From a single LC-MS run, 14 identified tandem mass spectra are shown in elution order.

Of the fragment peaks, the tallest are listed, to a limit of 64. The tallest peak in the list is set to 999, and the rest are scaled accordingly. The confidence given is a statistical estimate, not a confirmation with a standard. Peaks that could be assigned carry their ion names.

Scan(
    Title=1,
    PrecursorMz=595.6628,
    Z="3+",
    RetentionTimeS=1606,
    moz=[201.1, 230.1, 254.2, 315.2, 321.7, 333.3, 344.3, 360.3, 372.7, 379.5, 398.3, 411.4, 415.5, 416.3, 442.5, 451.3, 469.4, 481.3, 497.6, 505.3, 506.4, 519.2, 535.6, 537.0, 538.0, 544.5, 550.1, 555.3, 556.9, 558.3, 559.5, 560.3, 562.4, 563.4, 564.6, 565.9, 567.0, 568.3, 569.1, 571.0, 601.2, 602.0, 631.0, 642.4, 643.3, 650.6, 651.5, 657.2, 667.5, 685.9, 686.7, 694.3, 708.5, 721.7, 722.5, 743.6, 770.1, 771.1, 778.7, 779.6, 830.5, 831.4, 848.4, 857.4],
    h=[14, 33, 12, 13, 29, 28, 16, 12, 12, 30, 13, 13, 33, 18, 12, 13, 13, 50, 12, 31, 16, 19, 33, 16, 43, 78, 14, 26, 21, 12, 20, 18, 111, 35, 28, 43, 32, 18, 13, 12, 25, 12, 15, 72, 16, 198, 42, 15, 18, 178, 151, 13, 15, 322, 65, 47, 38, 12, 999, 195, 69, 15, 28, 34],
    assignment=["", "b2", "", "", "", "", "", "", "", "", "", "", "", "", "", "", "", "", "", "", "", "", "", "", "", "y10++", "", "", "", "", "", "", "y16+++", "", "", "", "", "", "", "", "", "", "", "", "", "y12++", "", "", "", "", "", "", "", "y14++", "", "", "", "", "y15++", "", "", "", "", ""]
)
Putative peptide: TKNAAVITGGDRANIQR (very strong)
Mods: none | Formula: C73H129N27O25 | Intensity explained: 48% | Backbone bonds with an ion: 5 of 16 | Source protein: AAA family ATPase (FQA18_00705, A0A558GFI9) | Neutral mass: 1783.967 Da

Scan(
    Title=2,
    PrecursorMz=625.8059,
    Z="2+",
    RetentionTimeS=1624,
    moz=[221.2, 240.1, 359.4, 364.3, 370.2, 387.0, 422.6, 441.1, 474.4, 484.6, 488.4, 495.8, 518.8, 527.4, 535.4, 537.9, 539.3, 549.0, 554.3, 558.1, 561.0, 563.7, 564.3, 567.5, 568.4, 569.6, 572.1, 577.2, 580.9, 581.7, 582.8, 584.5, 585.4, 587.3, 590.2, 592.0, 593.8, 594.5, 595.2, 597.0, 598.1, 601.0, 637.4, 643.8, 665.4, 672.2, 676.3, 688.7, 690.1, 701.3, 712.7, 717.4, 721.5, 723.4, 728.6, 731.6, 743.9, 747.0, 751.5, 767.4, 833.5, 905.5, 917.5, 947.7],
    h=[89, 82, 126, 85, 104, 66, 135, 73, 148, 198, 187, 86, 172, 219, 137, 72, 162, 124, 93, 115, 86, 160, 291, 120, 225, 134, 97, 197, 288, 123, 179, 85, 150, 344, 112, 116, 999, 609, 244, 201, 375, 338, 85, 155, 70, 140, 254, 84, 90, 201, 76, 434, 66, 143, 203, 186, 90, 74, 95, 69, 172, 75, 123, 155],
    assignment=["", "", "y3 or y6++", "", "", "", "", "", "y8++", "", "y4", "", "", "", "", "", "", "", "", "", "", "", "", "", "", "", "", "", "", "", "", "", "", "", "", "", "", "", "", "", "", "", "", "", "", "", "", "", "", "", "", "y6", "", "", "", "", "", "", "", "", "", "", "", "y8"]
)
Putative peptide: M[+15.9949]GVDDTKELAR (strong)
Mods: oxidation on M1 | Formula: C50H87N15O20S | Intensity explained: 10% | Backbone bonds with an ion: 3 of 10 | Neutral mass: 1249.597 Da

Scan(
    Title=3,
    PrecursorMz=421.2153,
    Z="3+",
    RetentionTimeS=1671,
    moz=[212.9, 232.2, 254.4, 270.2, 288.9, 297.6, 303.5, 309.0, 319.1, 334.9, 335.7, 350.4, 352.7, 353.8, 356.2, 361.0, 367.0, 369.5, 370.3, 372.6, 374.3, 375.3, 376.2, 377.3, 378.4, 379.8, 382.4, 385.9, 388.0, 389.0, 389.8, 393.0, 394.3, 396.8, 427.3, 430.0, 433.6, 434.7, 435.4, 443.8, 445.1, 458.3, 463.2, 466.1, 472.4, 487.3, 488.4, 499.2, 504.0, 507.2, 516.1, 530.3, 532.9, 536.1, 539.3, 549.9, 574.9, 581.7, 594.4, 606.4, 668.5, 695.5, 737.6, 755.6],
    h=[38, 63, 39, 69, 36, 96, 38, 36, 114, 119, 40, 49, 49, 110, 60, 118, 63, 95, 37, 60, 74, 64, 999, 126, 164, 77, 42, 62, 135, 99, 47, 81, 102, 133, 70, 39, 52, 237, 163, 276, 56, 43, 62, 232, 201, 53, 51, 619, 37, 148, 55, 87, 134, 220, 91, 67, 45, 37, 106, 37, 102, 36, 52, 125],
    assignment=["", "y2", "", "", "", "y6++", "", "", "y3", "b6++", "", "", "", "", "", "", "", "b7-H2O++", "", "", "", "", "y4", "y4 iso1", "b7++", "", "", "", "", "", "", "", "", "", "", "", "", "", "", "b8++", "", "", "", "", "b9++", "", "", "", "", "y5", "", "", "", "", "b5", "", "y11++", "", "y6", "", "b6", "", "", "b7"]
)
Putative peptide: LRTPAESMGSGR (very strong)
Mods: none | Formula: C50H88N18O18S | Intensity explained: 41% | Backbone bonds with an ion: 7 of 11 | Neutral mass: 1260.624 Da

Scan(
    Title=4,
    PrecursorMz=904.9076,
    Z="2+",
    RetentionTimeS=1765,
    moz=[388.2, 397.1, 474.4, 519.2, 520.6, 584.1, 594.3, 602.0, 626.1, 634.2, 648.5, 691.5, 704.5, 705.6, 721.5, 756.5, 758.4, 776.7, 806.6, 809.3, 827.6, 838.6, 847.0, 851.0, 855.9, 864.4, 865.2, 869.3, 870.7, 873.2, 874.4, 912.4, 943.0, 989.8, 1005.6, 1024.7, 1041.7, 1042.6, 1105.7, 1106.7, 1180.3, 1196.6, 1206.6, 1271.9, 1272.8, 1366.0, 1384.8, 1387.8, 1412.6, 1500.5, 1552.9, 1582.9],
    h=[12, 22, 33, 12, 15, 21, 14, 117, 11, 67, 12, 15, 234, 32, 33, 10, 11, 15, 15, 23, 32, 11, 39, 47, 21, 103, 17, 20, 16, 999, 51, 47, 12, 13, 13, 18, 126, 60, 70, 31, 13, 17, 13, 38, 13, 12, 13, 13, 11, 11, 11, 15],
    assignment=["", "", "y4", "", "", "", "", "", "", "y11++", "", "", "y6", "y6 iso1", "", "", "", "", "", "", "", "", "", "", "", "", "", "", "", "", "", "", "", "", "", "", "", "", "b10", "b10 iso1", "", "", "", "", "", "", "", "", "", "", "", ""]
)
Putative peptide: ALNEDGRM[+15.9949]SDTELGER (strong)
Mods: oxidation on M8 | Formula: C70H117N23O31S | Intensity explained: 18% | Backbone bonds with an ion: 3 of 15 | Source protein: Lrp/AsnC family transcriptional regulator (JK351_17830, A0A8T5C575) | Neutral mass: 1807.801 Da

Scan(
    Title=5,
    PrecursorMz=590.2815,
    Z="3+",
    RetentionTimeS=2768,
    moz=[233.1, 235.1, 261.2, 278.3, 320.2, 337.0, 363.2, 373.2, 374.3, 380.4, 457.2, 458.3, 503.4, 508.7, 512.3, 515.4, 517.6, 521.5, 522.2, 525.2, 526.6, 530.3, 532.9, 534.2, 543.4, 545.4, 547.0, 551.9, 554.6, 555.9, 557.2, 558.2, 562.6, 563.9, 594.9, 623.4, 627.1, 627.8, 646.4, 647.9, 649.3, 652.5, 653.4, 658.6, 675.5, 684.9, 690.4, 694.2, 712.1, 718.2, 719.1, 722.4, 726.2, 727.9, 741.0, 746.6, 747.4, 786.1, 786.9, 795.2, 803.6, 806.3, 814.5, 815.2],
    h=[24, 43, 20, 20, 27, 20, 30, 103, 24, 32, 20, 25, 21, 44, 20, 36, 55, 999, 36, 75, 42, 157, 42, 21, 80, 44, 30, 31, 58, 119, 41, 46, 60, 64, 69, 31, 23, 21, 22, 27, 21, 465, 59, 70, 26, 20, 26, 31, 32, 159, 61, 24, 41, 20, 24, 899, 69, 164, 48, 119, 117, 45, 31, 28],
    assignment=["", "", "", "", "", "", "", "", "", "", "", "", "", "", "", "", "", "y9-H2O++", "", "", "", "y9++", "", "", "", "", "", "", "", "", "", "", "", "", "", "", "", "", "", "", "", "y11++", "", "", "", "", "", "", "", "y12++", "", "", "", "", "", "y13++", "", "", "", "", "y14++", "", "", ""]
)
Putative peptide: YNGMDETAQRSLVER (very strong)
Mods: none | Formula: C72H117N23O27S | Intensity explained: 53% | Backbone bonds with an ion: 5 of 14 | Neutral mass: 1767.823 Da

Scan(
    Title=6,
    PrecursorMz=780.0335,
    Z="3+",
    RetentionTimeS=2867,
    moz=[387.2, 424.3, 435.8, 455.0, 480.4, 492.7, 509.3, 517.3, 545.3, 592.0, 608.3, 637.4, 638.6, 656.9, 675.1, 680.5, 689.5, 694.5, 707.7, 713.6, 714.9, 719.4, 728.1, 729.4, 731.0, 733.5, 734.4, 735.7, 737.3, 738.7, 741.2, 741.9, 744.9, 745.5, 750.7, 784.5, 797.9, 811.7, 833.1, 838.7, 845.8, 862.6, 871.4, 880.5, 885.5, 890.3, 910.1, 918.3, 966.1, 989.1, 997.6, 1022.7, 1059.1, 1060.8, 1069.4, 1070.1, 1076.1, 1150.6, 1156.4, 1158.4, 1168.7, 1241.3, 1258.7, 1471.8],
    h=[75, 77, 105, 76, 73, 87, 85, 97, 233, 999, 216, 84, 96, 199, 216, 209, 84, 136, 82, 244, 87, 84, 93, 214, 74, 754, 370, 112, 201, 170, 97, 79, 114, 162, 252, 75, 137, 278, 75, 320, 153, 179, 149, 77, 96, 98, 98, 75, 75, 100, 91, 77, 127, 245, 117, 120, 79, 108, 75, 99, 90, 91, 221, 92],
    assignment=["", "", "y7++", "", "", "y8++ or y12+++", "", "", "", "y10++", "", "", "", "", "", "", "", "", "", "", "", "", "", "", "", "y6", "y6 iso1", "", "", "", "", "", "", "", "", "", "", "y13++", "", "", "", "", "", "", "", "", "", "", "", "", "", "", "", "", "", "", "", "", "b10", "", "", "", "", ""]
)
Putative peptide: TTGNNTKFYETPNHPFQGER (strong)
Mods: none | Formula: C102H148N30O34 | Intensity explained: 27% | Backbone bonds with an ion: 4 of 19 | Source protein: Small ribosomal subunit protein uS4 (rps4, A0A558G966) | Neutral mass: 2337.079 Da

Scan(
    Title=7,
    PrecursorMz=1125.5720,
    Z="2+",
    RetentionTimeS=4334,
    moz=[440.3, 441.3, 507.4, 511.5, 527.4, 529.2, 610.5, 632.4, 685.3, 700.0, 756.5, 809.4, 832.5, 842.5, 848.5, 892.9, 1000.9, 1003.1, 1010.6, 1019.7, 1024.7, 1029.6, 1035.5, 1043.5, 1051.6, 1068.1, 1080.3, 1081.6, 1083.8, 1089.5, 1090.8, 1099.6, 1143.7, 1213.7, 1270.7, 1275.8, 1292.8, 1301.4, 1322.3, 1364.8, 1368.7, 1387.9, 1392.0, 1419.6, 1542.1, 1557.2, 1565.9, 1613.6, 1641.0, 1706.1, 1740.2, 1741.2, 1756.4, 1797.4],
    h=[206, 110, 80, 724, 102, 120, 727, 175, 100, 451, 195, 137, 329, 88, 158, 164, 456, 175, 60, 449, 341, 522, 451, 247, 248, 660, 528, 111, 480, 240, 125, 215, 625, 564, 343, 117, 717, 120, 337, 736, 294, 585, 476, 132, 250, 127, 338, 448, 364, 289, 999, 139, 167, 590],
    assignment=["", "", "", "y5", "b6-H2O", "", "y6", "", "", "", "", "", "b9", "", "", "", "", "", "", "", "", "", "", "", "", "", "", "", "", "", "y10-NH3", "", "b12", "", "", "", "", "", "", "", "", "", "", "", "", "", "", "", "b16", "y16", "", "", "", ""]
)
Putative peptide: LASASDGETPTLRNQVVPSPNP (strong)
Mods: none | Formula: C95H156N28O35 | Intensity explained: 18% | Backbone bonds with an ion: 5 of 21 | Source protein: D-2-hydroxyacid dehydrogenase (JK351_05955, A0A8T5C9H2) | Neutral mass: 2249.129 Da

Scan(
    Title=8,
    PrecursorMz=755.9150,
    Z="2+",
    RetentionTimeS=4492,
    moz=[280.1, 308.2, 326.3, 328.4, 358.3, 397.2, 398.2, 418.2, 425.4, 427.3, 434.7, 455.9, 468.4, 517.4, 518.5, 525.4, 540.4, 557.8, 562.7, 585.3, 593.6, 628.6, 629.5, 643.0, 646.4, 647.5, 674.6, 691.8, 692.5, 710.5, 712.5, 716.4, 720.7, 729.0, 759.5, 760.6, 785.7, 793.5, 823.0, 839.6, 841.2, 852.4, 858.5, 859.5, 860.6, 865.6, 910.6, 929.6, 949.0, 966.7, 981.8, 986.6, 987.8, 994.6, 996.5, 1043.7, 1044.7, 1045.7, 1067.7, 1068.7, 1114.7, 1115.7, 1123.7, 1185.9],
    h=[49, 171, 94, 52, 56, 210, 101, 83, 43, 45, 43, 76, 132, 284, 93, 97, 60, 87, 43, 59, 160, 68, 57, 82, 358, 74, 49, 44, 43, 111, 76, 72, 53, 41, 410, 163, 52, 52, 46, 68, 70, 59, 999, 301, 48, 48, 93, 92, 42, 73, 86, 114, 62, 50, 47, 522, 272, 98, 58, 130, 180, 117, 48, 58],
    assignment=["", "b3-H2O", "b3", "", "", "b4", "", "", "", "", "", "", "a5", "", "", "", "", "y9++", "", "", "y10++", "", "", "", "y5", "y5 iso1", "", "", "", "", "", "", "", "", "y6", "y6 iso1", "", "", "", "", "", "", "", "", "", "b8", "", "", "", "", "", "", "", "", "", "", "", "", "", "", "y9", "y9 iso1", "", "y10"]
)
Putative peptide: LDPAVQQLKNQEK (strong)
Mods: none | Formula: C65H111N19O22 | Intensity explained: 30% | Backbone bonds with an ion: 4 of 12 | Neutral mass: 1509.815 Da

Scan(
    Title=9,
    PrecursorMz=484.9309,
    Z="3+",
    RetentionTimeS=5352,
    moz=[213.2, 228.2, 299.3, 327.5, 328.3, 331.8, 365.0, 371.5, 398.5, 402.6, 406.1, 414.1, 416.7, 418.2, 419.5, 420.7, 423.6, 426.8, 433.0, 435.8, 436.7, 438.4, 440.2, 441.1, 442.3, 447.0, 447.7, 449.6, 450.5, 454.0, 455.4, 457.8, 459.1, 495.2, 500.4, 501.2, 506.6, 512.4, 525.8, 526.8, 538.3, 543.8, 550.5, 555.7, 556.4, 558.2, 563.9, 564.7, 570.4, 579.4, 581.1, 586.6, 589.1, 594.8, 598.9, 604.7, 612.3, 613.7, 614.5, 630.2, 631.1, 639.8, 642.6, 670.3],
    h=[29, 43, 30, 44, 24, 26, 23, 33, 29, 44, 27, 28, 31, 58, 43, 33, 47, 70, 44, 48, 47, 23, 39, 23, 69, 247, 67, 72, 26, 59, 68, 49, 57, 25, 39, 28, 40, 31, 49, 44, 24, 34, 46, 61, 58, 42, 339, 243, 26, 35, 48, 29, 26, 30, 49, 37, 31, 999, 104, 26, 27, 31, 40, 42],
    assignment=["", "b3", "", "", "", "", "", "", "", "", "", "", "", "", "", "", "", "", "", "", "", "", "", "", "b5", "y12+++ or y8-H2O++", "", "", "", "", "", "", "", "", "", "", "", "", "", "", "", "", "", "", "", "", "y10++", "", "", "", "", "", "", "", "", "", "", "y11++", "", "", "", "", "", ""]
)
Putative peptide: GGIVDTDALVSHLR (very strong)
Mods: none | Formula: C62H105N19O21 | Intensity explained: 40% | Backbone bonds with an ion: 3 of 13 | Neutral mass: 1451.771 Da

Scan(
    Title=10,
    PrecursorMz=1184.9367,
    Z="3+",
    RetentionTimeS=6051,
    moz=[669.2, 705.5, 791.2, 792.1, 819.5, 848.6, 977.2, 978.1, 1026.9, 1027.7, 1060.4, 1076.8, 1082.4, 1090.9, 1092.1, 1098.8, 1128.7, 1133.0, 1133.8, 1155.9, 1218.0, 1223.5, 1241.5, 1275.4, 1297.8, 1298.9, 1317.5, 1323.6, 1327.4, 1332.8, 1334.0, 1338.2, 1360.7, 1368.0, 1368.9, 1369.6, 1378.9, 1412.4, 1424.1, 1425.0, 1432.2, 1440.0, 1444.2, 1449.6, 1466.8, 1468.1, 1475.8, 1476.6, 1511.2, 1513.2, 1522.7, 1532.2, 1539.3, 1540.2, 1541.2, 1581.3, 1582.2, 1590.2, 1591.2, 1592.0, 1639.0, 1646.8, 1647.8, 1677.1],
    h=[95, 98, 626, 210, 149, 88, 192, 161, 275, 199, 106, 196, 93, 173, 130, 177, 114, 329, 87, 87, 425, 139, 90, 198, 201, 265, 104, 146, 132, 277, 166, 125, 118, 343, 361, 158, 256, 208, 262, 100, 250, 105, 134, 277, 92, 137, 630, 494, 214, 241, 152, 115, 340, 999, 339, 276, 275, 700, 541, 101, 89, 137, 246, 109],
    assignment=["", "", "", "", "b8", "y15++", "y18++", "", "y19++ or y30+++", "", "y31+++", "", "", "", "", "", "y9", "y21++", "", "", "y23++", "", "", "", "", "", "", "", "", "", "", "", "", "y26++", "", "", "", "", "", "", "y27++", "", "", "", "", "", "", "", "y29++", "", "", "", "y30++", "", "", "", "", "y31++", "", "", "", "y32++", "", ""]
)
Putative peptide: NM[+15.9949]ITGASQADNAVLVVAADDGVAPQTREHVFLAR (strong)
Mods: oxidation on M2 | Formula: C151H246N46O51S | Intensity explained: 25% | Backbone bonds with an ion: 11 of 33 | Source protein: Elongation factor 1-alpha (tuf, A0A6C0USX6) | Neutral mass: 3551.788 Da

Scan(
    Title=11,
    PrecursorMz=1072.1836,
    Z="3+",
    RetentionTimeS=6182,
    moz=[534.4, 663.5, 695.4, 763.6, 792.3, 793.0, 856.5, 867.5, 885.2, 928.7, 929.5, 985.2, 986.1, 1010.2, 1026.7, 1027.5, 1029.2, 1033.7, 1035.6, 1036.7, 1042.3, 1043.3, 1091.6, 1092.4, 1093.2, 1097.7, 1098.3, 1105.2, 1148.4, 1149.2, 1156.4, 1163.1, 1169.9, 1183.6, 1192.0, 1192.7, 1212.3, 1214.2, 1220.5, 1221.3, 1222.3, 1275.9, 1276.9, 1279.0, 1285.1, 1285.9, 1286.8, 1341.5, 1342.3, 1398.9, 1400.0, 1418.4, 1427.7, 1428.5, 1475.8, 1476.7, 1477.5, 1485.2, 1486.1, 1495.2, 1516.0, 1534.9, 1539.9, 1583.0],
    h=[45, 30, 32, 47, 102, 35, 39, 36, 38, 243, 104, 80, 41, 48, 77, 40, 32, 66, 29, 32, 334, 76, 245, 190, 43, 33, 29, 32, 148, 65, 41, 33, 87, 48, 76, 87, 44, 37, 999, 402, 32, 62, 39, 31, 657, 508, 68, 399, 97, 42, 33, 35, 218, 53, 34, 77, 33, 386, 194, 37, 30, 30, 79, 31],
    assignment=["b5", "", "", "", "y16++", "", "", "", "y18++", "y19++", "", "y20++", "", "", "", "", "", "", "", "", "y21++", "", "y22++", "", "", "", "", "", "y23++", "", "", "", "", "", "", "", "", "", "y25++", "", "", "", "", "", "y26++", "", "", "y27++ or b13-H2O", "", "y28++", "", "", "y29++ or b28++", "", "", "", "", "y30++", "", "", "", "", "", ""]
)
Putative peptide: M[+15.9949]VDGDIEGSIVNISSVGAERPFSGQGAYGASK (very strong)
Mods: oxidation on M1 | Formula: C136H216N38O50S | Intensity explained: 53% | Backbone bonds with an ion: 12 of 31 | Source protein: L-rhamnose 1-dehydrogenase (rhcB, A0A8T5C9S1) | Neutral mass: 3213.529 Da

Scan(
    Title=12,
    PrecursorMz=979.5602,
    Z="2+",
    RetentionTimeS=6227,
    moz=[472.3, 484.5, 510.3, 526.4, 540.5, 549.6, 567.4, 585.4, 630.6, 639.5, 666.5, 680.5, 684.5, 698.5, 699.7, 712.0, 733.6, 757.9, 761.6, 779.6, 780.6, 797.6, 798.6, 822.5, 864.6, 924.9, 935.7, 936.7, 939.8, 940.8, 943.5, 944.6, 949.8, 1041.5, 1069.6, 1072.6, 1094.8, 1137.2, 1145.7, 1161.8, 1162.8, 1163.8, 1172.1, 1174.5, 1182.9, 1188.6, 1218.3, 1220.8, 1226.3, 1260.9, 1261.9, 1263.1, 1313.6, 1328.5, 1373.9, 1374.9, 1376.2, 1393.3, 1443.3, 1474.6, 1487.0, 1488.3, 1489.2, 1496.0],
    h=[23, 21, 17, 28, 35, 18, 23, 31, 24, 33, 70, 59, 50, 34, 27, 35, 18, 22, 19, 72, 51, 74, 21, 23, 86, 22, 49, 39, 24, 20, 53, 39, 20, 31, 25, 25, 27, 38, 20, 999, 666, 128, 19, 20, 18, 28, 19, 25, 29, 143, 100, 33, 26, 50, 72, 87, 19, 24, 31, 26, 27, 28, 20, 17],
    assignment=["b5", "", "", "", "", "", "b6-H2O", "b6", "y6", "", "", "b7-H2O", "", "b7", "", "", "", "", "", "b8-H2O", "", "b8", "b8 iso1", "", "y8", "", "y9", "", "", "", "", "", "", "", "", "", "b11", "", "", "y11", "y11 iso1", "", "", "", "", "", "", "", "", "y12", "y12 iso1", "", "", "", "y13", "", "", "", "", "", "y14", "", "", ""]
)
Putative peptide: LGTAEIIVPEAPHLTGLAR (strong)
Mods: none | Formula: C88H148N24O26 | Intensity explained: 63% | Backbone bonds with an ion: 7 of 18 | Neutral mass: 1957.106 Da

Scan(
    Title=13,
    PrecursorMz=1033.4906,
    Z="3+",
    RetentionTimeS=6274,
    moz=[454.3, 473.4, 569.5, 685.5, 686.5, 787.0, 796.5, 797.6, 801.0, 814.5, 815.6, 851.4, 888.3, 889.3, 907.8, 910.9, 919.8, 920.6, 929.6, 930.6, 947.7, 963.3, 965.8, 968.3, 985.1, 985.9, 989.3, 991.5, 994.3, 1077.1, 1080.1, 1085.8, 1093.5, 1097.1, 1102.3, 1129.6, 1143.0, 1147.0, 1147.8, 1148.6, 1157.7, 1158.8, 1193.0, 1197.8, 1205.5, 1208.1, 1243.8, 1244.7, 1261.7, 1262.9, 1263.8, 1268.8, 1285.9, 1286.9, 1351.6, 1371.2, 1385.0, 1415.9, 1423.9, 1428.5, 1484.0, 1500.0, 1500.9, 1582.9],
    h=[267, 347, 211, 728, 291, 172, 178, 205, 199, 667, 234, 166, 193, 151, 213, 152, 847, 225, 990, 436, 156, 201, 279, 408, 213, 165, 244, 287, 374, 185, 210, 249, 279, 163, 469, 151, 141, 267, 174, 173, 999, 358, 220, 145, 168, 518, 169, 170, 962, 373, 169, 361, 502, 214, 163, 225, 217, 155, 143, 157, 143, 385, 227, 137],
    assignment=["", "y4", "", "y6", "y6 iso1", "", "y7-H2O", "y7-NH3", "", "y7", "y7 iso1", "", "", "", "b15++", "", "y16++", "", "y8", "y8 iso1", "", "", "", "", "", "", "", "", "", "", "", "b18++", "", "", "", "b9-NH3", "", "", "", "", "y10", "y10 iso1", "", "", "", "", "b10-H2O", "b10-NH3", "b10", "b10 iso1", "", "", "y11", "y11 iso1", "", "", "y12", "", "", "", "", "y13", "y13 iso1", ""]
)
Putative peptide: ELEERFNLDDPQIDVQEVDEPDLNAR (strong)
Mods: none | Formula: C131H204N36O51 | Intensity explained: 53% | Backbone bonds with an ion: 9 of 25 | Source protein: Small ribosomal subunit protein uS3 (rps3, A0A8T5CAT6) | Neutral mass: 3097.450 Da

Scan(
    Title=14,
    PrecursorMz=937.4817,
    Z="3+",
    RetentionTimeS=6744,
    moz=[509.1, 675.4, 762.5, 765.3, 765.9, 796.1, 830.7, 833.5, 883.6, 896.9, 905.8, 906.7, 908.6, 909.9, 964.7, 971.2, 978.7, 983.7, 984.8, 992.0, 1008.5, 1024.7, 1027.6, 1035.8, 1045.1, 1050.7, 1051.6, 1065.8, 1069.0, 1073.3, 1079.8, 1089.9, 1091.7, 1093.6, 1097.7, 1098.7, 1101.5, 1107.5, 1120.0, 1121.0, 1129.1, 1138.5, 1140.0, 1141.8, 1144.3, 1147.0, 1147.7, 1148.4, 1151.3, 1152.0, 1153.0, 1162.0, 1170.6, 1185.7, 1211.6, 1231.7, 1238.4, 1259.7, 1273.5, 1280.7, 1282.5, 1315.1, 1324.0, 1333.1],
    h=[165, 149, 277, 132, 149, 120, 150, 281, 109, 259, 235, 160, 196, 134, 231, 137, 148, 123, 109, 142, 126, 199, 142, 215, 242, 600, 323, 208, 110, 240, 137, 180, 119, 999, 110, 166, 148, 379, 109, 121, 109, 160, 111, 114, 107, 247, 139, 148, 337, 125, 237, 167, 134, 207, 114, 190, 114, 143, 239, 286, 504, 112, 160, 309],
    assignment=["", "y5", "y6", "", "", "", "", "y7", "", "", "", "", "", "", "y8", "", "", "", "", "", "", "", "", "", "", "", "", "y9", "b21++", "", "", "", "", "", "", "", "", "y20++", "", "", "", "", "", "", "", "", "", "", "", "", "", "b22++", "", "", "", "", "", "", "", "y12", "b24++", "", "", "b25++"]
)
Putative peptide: TLNGLVEEGKVNYLGASTMASWQLTK (strong)
Mods: none | Formula: C124H200N32O40S | Intensity explained: 23% | Backbone bonds with an ion: 10 of 25 | Neutral mass: 2809.423 Da

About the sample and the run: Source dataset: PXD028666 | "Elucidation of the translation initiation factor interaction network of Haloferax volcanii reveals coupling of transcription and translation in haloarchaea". This one is from Haloferax volcanii. Sample details: material: cytoplasmic extract, nickel affinity eluate; extract: His6-tag co-affinity isolation, tryptic digest. The protease here was trypsin. Instrument = LTQ Orbitrap Velos; fragmentation = CID. The fragment scans are low resolution (about ±0.5 m/z).